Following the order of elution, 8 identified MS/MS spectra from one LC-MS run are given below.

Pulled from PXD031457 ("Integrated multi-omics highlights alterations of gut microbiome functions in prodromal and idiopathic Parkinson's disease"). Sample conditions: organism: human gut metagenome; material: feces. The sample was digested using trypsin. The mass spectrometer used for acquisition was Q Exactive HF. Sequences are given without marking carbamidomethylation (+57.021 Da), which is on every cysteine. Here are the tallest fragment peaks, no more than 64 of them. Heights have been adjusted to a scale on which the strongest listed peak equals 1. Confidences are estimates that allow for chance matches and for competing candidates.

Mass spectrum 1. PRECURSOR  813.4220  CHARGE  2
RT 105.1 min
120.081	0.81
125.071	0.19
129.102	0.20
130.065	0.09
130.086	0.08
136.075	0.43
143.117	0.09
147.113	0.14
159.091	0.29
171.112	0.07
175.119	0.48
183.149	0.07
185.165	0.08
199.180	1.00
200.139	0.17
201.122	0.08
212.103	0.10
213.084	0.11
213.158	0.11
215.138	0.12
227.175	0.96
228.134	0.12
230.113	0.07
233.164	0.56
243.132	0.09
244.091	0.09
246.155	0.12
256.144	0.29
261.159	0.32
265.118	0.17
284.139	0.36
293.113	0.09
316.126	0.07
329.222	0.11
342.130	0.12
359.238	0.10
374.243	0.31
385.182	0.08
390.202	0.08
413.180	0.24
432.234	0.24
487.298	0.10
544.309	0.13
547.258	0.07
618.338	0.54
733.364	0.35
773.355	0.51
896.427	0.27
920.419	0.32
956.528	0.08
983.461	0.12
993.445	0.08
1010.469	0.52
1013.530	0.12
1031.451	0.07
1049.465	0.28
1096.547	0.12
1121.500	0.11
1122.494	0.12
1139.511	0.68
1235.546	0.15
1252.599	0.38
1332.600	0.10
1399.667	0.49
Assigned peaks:
- 175.119: y1
- 246.155: y2
- 359.238: y3
- 487.298: y4
- 618.338: y5
- 733.364: y6
- 896.427: y7
- 1010.469: y8
- 1139.511: y9
- 1252.599: y10
- 1399.667: y11
- 227.175: b2
- 374.243: b3
- 993.445: y8-17
- 1121.500: y9-18
- 1122.494: y9-17
- 199.180: a2
- 215.138: LE-28 internal
- 233.164: IF-28 internal
- 243.132: LE internal
- 244.091: EN internal
- 261.159: IF internal
- 390.202: FLE internal
- 120.081: imm F
- 136.075: imm Y
Candidate peptides:
- IIFLENYDMQLAR: 0.99
Bond coverage: 11 of 12; Observed mass: 1624.829 Da; Residues the ladder does not order: none

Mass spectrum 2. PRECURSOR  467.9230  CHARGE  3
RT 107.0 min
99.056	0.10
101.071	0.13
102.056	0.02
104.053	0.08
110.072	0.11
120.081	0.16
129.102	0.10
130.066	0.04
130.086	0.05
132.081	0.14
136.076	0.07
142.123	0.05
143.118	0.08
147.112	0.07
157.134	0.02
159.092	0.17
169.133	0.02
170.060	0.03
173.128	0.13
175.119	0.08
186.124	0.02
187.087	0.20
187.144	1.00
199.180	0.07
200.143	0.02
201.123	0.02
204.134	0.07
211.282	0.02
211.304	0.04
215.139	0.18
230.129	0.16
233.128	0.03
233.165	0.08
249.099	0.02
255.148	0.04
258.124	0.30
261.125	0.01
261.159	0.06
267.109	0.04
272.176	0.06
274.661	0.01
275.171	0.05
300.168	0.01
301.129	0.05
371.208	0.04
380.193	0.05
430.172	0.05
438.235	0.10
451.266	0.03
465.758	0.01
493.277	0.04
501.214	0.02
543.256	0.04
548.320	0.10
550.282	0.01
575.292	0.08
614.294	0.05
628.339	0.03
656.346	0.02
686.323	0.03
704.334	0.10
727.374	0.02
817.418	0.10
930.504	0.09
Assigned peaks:
- 147.112: y1
- 204.134: y2
- 275.171: y3
- 438.235: y4
- 575.292: y5
- 704.334: y6
- 817.418: y7
- 930.504: y8
- 465.758: y8(2+)
- 215.139: b2
- 129.102: y1-18
- 130.086: y1-17
- 186.124: y2-18
- 686.323: y6-18
- 550.282: y9-17(2+)
- 187.144: a2
- 230.129: AW-28 internal
- 249.099: EH-18 internal
- 258.124: AW internal
- 267.109: EH internal
- 272.176: WL-28 internal
- 300.168: WL internal
- 301.129: HY internal
- 371.208: LAW internal
- 380.193: IEH internal
- 430.172: EHY internal
- 493.277: LIEH internal
- 543.256: IEHY internal
- 102.056: imm E
- 110.072: imm H
- 136.076: imm Y
- 159.092: imm W
Candidate peptides:
- TLAWLIEHYAGK: 0.99
Bond coverage: 9 of 11; Observed mass: 1400.747 Da; Residues the ladder does not order: T1-L2, A3-W4

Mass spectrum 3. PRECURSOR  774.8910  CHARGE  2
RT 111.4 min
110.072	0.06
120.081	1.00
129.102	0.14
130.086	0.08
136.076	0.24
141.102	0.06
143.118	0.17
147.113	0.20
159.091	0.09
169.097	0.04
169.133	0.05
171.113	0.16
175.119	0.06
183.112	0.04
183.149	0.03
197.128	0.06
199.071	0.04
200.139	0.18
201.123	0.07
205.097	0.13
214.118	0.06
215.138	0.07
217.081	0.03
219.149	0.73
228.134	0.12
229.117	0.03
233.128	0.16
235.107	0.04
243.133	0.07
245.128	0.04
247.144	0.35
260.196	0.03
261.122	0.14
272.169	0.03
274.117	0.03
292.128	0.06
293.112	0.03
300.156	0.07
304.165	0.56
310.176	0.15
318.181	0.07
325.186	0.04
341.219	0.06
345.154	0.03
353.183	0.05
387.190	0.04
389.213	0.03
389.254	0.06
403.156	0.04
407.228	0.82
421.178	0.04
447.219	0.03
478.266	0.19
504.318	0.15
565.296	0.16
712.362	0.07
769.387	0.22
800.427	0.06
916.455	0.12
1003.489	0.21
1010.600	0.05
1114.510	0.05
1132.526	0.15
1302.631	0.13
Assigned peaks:
- 147.113: y1
- 310.176: y2
- 407.228: y3
- 478.266: y4
- 565.296: y5
- 712.362: y6
- 769.387: y7
- 916.455: y8
- 1003.489: y9
- 1132.526: y10
- 1302.631: y12
- 247.144: b2
- 304.165: b3
- 129.102: y1-18
- 130.086: y1-17
- 1114.510: y10-18
- 219.149: a2
- 141.102: AP-28 internal
- 143.118: GL-28 internal
- 169.097: AP internal
- 171.113: GL internal
- 199.071: ES-18 internal
- 205.097: FG internal
- 215.138: LE-28 internal
- 217.081: ES internal
- 233.128: PY-28 internal
- 235.107: SF internal
- 243.133: LE internal
- 261.122: PY internal
- 274.117: SFG-18 internal
- 292.128: SFG internal
- 300.156: GLE internal
- 318.181: FGL internal
- 120.081: imm F
- 136.076: imm Y
Candidate peptides:
- VFGLESFGFSAPYK: 0.99
Bond coverage: 12 of 13; Observed mass: 1547.767 Da; Residues the ladder does not order: V1-F2

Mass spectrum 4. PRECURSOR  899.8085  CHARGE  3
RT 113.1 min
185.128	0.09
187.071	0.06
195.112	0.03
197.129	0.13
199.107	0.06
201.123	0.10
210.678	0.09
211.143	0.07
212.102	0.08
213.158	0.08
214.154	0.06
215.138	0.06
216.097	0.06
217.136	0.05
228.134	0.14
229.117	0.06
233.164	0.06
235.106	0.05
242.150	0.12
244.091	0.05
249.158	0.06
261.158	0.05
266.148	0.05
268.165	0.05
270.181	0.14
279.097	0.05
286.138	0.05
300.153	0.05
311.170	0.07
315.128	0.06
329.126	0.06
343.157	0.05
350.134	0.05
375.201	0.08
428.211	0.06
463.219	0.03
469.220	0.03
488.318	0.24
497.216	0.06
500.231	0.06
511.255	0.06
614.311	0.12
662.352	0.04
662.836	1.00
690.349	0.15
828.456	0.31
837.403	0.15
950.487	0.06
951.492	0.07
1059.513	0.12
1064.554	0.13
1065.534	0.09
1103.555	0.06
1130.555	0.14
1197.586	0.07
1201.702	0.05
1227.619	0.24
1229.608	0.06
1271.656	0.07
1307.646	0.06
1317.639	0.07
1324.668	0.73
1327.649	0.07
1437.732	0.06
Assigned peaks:
- 488.318: y4
- 828.456: y7
- 1059.513: y9
- 1130.555: y10
- 1227.619: y11
- 614.311: y11(2+)
- 1324.668: y12
- 662.836: y12(2+)
- 1437.732: y13
- 185.128: b2
- 463.219: b4
- 690.349: b7
- 837.403: b8
- 950.487: b9
- 1064.554: b10
- 1307.646: y12-17
- 662.352: a7
- 187.071: DA internal
- 195.112: PP internal
- 197.129: PV internal
- 211.143: IP internal
- 212.102: NP internal
- 213.158: VI internal
- 215.138: TL internal
- 216.097: QD-28 internal
- 228.134: IN internal
- 233.164: FI-28 internal
- 235.106: AY internal
- 244.091: QD internal
- 261.158: FI internal
- 266.148: PPA internal
- 279.097: YD internal
- 311.170: NPV internal
- 329.126: PAC internal
- 350.134: AYD internal
- 375.201: FIN internal
- 497.216: PPACA internal
- 951.492: b9 iso1
Candidate peptides:
- LAYDAGVFINPVIPPACAPQDTLVR: 0.99
Bond coverage: 13 of 24; Observed mass: 2696.404 Da; Residues the ladder does not order: L1-A2, Y3-D4, A5-V7, P11-V12, C17-A18, P19-D21, T22-R25

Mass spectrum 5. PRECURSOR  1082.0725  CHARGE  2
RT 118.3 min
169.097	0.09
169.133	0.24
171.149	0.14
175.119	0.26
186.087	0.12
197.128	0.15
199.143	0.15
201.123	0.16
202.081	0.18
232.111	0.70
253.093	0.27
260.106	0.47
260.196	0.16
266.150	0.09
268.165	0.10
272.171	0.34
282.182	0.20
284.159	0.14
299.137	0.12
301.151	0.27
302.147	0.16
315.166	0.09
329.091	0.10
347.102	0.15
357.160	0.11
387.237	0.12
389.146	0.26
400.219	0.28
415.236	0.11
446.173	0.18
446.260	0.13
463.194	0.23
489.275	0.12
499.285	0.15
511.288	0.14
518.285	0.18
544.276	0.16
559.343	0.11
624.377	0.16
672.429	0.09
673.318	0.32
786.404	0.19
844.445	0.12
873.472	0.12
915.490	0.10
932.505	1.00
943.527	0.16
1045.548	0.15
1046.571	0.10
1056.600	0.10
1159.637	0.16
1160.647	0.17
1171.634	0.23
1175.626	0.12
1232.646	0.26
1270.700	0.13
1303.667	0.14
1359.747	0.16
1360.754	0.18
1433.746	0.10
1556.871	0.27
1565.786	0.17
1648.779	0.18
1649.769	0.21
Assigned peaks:
- 260.196: y2
- 446.260: y4
- 559.343: y5
- 672.429: y6
- 1175.626: y10
- 1232.646: y11
- 1565.786: y14
- 199.143: b2
- 400.219: b4
- 499.285: b5
- 268.165: b3-18
- 171.149: a2
Candidate peptides:
- VVSNVVDFAGPYNELLGELK: 0.99
Bond coverage: 10 of 19; Observed mass: 2162.130 Da; Residues the ladder does not order: S3-N4, D7-A9, P11-E14, G17-E18, L19-K20
Likely interfering peptide: CVEGCPVSINIPGFIEEIK, 2+, precursor 1081.04. Ions: b2 260.106, b3 389.146, y8 932.505, y10 1159.637, y12 1359.747

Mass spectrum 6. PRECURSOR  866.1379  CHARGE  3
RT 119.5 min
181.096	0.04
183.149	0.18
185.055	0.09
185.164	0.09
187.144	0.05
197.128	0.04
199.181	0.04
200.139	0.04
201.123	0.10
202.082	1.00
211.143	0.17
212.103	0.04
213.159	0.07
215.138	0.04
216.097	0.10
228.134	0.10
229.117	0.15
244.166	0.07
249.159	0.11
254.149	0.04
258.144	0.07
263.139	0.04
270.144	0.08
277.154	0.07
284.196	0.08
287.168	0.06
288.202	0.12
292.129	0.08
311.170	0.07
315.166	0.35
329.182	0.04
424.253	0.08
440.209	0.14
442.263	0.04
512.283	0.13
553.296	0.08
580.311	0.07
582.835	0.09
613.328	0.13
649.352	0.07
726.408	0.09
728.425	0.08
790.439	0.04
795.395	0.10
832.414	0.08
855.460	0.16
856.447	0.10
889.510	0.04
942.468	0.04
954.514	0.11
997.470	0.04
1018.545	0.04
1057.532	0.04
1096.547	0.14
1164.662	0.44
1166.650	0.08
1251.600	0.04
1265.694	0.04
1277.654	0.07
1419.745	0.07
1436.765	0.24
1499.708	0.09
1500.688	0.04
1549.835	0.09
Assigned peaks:
- 512.283: y4
- 613.328: y5
- 726.408: y6
- 855.460: y7
- 954.514: y8
- 1164.662: y10
- 582.835: y10(2+)
- 1265.694: y11
- 1436.765: y13
- 1549.835: y14
- 202.082: b2
- 315.166: b3
- 258.144: y2-18
- 1419.745: y13-17
- 185.055: b2-17
- 287.168: a3
- 183.149: PL-28 internal
- 185.164: LV-28 internal
- 187.144: TL-28 internal
- 197.128: TL-18 internal
- 200.139: NI-28 internal
- 201.123: VE-28 internal
- 211.143: PL internal
- 213.159: LV internal
- 215.138: TL internal
- 216.097: NT internal
- 228.134: NI internal
- 229.117: VE internal
- 249.159: IY-28 internal
- 277.154: IY internal
- 284.196: LGL internal
- 292.129: YQ internal
- 329.182: GTLG internal
Candidate peptides:
- SNIYQGTLGLIGNTPLVELTHVEK: 0.90
Bond coverage: 11 of 23; Observed mass: 2595.392 Da; Residues the ladder does not order: S1-N2, Y4-L10, G12-N13, P15-L16, H21-K24

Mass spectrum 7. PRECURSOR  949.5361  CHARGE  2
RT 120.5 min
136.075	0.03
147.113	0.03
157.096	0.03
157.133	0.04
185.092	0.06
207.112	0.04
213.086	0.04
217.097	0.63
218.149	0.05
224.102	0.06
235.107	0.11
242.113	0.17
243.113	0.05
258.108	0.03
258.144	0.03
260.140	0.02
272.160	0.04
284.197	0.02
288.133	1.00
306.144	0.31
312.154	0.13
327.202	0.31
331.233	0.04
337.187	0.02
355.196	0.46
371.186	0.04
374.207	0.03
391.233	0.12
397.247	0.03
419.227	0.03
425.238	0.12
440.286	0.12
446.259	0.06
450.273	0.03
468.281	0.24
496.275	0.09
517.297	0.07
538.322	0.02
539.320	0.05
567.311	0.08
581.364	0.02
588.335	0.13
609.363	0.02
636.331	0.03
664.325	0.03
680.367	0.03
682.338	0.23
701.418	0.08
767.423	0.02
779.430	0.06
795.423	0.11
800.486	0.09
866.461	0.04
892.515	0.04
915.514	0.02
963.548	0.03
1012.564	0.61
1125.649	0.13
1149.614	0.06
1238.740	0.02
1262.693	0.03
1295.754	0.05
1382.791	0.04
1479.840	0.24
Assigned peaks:
- 147.113: y1
- 218.149: y2
- 331.233: y3
- 446.259: y4
- 517.297: y5
- 588.335: y6
- 701.418: y7
- 800.486: y8
- 915.514: y9
- 1012.564: y10
- 1125.649: y11
- 1238.740: y12
- 1295.754: y13
- 1382.791: y14
- 1479.840: y15
- 235.107: b2
- 306.144: b3
- 419.227: b4
- 217.097: b2-18
- 288.133: b3-18
- 207.112: a2
- 391.233: a4
- 157.096: PS-28 internal
- 185.092: PS internal
- 213.086: PD internal
- 224.102: PSG-18 internal
- 242.113: PSG internal
- 258.108: AAD internal
- 258.144: SGI internal
- 272.160: SAL internal
- 284.197: GII internal
- 312.154: PDV internal
- 355.196: LPSG internal
- 425.238: IPDV internal
- 468.281: PSGII internal
- 496.275: PDVIA internal
- 567.311: PDVIAA internal
Candidate peptides:
- FSALPSGIIPDVIAADIAK: 0.99
Bond coverage: 17 of 18; Observed mass: 1897.058 Da; Residues the ladder does not order: F1-S2

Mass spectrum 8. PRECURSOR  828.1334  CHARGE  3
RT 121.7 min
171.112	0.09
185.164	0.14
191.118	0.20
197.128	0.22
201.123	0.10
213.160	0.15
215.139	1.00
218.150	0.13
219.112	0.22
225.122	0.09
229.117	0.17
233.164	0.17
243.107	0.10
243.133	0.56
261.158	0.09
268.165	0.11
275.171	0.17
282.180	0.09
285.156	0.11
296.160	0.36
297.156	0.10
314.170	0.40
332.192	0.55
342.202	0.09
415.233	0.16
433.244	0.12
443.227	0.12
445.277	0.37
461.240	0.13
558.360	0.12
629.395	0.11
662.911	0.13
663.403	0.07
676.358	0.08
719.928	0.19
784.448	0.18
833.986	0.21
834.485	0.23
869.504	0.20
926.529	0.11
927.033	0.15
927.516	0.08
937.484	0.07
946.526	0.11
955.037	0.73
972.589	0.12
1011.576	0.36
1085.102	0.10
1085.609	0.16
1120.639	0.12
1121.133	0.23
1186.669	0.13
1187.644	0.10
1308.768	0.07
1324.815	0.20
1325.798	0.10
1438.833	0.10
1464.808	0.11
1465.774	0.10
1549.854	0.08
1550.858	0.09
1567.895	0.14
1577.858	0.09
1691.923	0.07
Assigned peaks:
- 218.150: y2
- 275.171: y3
- 332.192: y4
- 445.277: y5
- 558.360: y6
- 629.395: y7
- 972.589: y10
- 1324.815: y13
- 662.911: y13(2+)
- 1438.833: y14
- 719.928: y14(2+)
- 1567.895: y15
- 784.448: y15(2+)
- 833.986: y16(2+)
- 869.504: y17(2+)
- 926.529: y18(2+)
- 955.037: y19(2+)
- 1011.576: y20(2+)
- 1085.102: y21(2+)
- 1120.639: y22(2+)
- 243.133: b2
- 314.170: b3
- 461.240: b4
- 201.123: y2-17
- 1550.858: y15-17
- 946.526: y19-17(2+)
- 225.122: b2-18
- 296.160: b3-18
- 443.227: b4-18
- 215.139: a2
- 433.244: a4
- 171.112: LG internal
- 191.118: AF-28 internal
- 197.128: PV internal
- 219.112: AF internal
- 229.117: VE internal
- 233.164: FL-28 internal
- 243.107: GNA internal
- 261.158: FL internal
- 285.156: LGN internal
- 415.233: PFVA internal
- 834.485: y16(2+) iso1
- 927.033: y18(2+) iso1
- 1085.609: y21(2+) iso1
- 1121.133: y22(2+) iso1
Candidate peptides:
- EIAFLGNAVENPVRPFVAILGGAK: 0.99
Bond coverage: 17 of 23; Observed mass: 2481.378 Da; Residues the ladder does not order: E1-I2, P12-R14, P15-V17, A23-K24